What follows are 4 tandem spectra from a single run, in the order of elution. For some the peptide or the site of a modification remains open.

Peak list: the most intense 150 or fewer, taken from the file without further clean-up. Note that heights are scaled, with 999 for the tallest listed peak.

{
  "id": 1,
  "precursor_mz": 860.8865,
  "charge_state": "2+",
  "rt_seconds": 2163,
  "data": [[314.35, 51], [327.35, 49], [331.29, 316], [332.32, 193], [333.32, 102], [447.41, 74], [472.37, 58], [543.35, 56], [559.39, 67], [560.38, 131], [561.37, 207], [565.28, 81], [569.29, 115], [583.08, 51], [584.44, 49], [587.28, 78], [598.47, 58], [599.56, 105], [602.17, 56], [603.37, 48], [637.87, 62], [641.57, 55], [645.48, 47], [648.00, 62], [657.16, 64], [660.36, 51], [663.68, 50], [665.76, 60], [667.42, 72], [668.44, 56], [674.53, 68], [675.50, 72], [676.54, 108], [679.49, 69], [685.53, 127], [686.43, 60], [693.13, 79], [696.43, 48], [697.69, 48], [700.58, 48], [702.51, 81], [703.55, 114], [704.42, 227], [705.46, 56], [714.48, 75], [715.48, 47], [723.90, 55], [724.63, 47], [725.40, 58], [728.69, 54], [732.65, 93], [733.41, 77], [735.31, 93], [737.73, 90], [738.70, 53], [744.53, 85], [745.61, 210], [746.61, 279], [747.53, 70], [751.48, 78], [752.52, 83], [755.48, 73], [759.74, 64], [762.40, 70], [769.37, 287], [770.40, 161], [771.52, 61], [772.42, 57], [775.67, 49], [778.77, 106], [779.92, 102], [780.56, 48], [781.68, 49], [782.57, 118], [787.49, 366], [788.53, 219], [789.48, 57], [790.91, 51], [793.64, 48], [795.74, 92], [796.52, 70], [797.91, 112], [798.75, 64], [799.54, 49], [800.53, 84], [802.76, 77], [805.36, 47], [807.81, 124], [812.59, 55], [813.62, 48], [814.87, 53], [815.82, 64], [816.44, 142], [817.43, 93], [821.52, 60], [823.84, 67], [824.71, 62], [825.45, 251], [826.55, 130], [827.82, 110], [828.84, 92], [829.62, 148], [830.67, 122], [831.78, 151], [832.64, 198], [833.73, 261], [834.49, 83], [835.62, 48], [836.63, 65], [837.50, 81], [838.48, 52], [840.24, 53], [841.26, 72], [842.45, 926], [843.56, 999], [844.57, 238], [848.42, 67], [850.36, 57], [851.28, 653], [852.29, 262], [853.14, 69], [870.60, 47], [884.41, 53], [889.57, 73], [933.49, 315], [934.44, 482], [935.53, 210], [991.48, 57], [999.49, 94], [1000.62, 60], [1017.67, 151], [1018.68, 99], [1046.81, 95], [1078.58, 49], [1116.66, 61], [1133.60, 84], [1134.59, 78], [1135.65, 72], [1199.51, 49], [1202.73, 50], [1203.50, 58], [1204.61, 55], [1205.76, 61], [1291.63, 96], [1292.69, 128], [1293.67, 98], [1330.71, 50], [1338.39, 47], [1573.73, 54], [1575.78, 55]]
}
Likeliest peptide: GQGSVSASITEGQQN[Deamidated]EQ (0.35); alternatively GQGSVSASITEGQQNEQ[Deamidated] (0.30)
Precursor neutral mass: 1719.758 Da
Assignments, taking the likeliest candidate: 704.42 y6, 934.44 y8, 1205.76 y11, 1292.69 y12, 587.28 b7, 674.53 b8, 787.49 b9, 1017.67 b11, 1202.73 b13, 1330.71 b14, 816.44 y7-NH3, 1116.66 y10-H2O, 569.29 b7-H2O, 769.37 b9-H2O, 870.60 b10-H2O, 999.49 b11-H2O, 559.39 a7, 705.46 y6 isotope, 770.40 b9-H2O isotope, 788.53 b9 isotope, 817.43 y7-NH3 isotope, 935.53 y8 isotope, 1018.68 b11 isotope, 1293.67 y12 isotope

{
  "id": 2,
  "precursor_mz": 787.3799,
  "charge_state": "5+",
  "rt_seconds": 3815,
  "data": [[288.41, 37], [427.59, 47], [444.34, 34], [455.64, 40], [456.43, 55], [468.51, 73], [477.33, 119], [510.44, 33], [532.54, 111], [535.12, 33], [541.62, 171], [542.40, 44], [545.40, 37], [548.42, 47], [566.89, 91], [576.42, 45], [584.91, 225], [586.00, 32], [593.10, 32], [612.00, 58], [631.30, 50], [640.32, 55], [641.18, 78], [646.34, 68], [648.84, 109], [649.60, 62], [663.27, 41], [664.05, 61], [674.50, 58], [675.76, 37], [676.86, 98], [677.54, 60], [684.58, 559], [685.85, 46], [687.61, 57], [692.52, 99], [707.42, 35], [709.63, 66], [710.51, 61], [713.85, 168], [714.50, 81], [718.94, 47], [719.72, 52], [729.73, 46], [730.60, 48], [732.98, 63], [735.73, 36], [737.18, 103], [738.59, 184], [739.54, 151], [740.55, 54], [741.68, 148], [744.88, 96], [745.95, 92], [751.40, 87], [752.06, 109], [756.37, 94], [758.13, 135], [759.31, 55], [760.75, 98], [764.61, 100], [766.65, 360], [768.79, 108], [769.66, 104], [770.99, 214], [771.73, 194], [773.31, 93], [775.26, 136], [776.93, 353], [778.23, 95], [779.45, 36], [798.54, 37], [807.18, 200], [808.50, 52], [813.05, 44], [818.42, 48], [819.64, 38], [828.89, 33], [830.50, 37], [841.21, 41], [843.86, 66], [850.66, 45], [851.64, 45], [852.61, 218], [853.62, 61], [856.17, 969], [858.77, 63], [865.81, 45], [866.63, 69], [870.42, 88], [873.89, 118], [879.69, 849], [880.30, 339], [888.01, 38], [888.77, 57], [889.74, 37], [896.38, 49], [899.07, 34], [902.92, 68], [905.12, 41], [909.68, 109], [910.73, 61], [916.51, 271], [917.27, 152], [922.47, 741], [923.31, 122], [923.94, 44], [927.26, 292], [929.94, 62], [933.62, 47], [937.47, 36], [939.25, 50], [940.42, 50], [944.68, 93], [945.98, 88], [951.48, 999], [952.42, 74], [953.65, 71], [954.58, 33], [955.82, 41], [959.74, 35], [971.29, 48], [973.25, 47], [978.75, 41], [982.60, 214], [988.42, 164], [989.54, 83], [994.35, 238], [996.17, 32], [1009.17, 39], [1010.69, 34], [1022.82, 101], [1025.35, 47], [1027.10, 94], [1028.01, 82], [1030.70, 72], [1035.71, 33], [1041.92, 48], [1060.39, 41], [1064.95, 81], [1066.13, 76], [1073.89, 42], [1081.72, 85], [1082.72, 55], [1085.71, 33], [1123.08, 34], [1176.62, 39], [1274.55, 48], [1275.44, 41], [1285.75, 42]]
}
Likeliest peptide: DLARPGEITQSQAFDFEFTHVEKPYESYTGQNVK isolated at M+1 (0.85)
PTMs: none; Molecular formula: C176H259N45O58; Precursor neutral mass: 3931.863 Da (M+1 peak)
Assignments: 545.40 y5, 646.34 y6, 896.38 y8, 1285.75 y11, 856.17 y21^3, 879.69 y22^3, 922.47 y23^3, 951.48 y24^3, 852.61 b8, 477.33 b9^2, 1081.72 b10, 541.62 b10^2, 584.91 b11^2, 648.84 b12^2, 684.58 b13^2, 758.13 b14^2, 1027.10 b18^2, 764.61 b20^3, 944.68 b17-H2O^2, 853.62 b8 isotope, 1082.72 b10 isotope

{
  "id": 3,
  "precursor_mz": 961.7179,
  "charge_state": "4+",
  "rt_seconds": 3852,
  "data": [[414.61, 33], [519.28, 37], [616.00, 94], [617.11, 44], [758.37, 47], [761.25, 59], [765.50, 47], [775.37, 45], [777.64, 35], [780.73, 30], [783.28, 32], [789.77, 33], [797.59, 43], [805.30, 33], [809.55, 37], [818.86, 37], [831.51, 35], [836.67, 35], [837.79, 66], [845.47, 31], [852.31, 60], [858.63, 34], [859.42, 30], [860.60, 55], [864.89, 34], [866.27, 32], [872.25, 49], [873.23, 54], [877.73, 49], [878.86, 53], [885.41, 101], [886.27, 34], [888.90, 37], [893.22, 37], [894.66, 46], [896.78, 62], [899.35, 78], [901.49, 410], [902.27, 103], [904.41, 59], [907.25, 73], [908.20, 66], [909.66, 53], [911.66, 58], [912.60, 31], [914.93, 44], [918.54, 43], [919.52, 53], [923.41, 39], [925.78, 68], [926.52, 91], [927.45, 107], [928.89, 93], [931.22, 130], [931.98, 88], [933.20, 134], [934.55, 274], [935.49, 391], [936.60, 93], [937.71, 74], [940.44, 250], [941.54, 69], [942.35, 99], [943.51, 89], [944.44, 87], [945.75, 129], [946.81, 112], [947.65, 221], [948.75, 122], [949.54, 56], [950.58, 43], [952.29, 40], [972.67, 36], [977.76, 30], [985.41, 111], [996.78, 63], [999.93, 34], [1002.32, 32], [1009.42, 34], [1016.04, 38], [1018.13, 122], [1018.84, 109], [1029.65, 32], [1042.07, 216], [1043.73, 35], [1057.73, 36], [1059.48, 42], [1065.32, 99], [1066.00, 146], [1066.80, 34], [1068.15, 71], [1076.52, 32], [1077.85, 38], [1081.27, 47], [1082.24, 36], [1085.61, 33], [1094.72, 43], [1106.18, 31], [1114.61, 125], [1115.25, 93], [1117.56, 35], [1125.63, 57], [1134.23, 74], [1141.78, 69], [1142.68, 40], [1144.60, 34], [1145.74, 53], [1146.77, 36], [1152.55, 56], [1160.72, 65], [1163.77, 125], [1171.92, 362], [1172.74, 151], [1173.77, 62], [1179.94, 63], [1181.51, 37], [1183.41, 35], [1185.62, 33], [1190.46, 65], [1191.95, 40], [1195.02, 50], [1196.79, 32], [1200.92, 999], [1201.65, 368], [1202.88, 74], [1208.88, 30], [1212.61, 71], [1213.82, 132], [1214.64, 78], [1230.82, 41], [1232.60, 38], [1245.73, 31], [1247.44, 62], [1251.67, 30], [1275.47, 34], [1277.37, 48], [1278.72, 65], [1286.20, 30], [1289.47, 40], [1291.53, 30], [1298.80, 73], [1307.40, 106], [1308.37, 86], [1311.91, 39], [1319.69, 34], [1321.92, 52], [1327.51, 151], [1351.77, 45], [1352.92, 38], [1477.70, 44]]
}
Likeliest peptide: NESGDM[Oxidation]AAVIHPNLQDQDWKPLHPGDPVFVSLDGK isolated at M+1 (0.75); alternatively N[Deamidated]ESGDM[Oxidation]AAVIHPNLQDQDWKPLHPGDPVFVSLDGK (0.05)
Precursor neutral mass: 3842.842 Da (M+1 peak)
Assignments, taking the likeliest candidate: 519.28 y5, 765.50 y7, 1076.52 y10, 616.00 y12^2, 901.49 y24^3, 1018.13 y27^3, 1065.32 y29^3, 1114.61 y30^3, 1171.92 y32^3, 1200.92 y33^3, 1307.40 b23^2

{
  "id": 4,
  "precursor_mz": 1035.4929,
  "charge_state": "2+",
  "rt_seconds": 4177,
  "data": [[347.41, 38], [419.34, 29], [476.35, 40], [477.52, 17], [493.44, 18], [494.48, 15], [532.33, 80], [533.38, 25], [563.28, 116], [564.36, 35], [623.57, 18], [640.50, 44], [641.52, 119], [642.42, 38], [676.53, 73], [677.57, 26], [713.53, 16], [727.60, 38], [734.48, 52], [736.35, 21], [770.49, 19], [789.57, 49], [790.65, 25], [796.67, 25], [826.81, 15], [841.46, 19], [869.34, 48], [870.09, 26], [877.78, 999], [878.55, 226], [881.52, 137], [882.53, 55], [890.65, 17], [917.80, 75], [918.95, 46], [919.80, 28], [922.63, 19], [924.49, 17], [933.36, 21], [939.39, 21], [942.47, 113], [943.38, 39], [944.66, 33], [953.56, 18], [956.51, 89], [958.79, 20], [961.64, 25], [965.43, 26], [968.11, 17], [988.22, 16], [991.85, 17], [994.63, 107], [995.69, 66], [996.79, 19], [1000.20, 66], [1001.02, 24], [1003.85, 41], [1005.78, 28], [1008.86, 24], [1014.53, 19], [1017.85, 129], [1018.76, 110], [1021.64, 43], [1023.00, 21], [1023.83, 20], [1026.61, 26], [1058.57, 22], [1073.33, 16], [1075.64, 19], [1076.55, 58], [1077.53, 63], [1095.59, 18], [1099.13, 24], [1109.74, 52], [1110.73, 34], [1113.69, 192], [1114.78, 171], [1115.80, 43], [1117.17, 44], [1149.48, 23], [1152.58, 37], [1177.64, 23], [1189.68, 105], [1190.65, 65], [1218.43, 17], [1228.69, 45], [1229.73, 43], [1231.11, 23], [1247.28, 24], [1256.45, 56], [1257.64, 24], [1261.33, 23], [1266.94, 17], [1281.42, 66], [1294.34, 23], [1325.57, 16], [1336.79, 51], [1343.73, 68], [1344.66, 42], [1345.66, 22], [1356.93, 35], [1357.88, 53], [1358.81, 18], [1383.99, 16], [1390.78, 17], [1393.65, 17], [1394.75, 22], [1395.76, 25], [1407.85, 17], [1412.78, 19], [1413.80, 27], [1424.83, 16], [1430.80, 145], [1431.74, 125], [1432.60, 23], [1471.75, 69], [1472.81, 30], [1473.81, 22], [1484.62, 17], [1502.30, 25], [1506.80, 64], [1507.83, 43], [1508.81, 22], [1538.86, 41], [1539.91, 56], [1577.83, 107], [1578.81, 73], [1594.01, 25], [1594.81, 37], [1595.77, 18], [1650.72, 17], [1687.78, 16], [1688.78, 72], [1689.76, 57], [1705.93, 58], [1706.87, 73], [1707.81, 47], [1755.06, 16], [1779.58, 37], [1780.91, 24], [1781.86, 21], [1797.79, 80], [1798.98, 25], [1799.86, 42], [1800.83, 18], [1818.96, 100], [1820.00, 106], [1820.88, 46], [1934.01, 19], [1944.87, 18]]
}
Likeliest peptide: GEEPGQDQDPVQ[Deamidated]LLSGFPR (0.90)
PTMs: deamidation on Q12; Molecular formula: C89H136N24O33; Precursor neutral mass: 2068.971 Da
Assignments: 419.34 y3, 476.35 y4, 563.28 y5, 676.53 y6, 789.57 y7, 1017.85 y9, 1114.78 y10, 1357.88 y12, 877.78 y16^2, 942.47 y17^2, 956.51 b9, 1152.58 b11, 1394.75 b13, 1507.83 b14, 1594.81 b15, 1798.98 b17, 939.39 b9-NH3, 1577.83 b15-NH3, 1780.91 b17-H2O, 477.52 y4 isotope, 564.36 y5 isotope, 677.57 y6 isotope, 790.65 y7 isotope, 1115.80 y10 isotope, 1358.81 y12 isotope, 1508.81 b14 isotope, 1578.81 b15-NH3 isotope, 1595.77 b15 isotope

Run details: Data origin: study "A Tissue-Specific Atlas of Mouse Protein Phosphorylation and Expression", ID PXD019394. This one is from Mus musculus. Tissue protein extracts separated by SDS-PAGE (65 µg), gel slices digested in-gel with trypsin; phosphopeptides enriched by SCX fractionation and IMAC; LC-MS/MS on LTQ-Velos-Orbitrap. Experimental condition: run type: fraction series; material: brain; extract: whole proteome, in-gel tryptic digest; fraction: 9. Protease for the digest: trypsin. MS2 fragmentation method: CID. MS2 resolution: low (0.5 m/z tolerance).